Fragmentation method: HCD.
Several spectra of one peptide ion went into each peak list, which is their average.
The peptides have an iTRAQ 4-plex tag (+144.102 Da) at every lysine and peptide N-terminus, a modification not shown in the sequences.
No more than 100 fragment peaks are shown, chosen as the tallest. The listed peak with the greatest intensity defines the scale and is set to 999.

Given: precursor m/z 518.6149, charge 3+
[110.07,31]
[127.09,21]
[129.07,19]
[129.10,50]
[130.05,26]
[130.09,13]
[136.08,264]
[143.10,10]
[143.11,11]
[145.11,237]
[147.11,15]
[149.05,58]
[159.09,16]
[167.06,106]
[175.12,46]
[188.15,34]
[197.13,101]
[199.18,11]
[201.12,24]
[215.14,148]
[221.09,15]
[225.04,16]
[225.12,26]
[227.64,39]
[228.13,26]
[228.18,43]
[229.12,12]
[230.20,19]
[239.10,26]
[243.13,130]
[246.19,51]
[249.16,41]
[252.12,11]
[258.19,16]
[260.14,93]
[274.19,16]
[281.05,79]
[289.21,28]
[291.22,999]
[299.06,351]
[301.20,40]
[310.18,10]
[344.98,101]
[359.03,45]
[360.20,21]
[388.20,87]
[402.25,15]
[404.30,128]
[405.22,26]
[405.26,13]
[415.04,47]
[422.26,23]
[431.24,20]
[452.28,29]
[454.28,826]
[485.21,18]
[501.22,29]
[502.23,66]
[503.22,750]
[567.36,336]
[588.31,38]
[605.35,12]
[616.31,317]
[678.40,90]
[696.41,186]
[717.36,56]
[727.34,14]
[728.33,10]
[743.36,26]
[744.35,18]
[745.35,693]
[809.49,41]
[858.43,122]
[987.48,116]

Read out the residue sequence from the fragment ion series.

The precursor sits at m/z 518.6149 with charge 3+, so the neutral mass is 1552.823 Da.

y ladder (C-terminus first), start = water + proton (19.018):
y1 291.22: +272.20 = K(+144.10)
y2 454.28: +163.06 = Y
y3 567.36: +113.08 = L/I
y4 696.41: +129.05 = E
y5 809.49: +113.08 = L/I
Step from the final y ion to the whole peptide (MH+): 744.34 = a gap, left open

Start at 1.007 (a proton) and follow the b series from the N-terminus:
b1 260.14: +259.13 = D with the terminal +144.10
b2 388.20: +128.06 = Q
b3 503.22: +115.02 = D
b4 616.31: +113.09 = L/I
b5 745.35: +129.04 = E
b6 858.43: +113.08 = L/I
b7 987.48: +129.05 = E
Last b ion to MH+ minus water: 548.34 = a gap, left open

The matched peptide is DQDLEIELYK, calculated mass 1552.823 Da. Telling L from I takes more than these masses.

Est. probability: 0.99
Ions assigned:
291.22,y1 +K
454.28,y2 +Y
227.64,y2^2
567.36,y3 +L
696.41,y4 +E
809.49,y5 +I
260.14,b1 +D
388.20,b2 +Q
503.22,b3 +D
616.31,b4 +L
745.35,b5 +E
858.43,b6 +I
987.48,b7 +E
274.19,y1-17
678.40,y4-18
485.21,b3-18
727.34,b5-18
360.20,a2
588.31,a4
717.36,a5
201.12,internal DL-28
215.14,internal LE-28
225.12,internal LE-18
229.12,internal DL
243.13,internal LE
136.08,imm Y
145.11,intact tag
728.33,b5-18 13C